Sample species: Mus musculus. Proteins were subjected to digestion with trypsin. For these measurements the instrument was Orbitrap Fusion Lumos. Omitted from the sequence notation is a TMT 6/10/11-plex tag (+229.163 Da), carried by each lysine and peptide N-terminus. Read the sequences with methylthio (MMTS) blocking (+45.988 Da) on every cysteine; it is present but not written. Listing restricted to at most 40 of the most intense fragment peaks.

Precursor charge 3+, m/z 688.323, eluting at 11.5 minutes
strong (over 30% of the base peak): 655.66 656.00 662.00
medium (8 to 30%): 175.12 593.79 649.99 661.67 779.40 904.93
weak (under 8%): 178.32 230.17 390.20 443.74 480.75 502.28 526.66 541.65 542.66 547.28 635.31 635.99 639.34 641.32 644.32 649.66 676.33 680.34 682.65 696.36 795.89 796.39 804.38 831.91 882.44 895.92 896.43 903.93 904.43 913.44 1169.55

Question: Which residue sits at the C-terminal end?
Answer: R = arginine.

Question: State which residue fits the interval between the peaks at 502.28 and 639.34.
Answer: The two peaks differ by 137.06; this matches histidine (H), residue mass 137.06.

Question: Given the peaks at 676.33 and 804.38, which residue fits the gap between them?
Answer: Spacing 128.05 -> glutamine (Q), residue mass 128.06.

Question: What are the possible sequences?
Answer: GSAGHGT[Phospho]PERQETAAER
P(correct): 99%
Close rivals: none

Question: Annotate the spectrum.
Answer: y(1) (175.12) | tag ion (230.17) | b(7)-H3PO4++ (390.20) | y(8)++ (480.75) | b(4) (502.28) | y(5) (547.28) | y(10)++ (593.79) | y(11)-H3PO4++ (635.31) | b(5) (639.34) | parent-H3PO4+++ (655.66) | y(6) (676.33) | parent-NH3+++ (682.65) | b(6) (696.36) | b(7)-H3PO4 (779.40) | b(14)-H3PO4++ (795.89) | b(14)-H3PO4++ 13C (796.39) | y(7) (804.38) | y(10)-NH3 (1169.55)

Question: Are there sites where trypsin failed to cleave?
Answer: Yes: after R10 (1 in all).

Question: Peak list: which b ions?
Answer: b4, b5 and b6.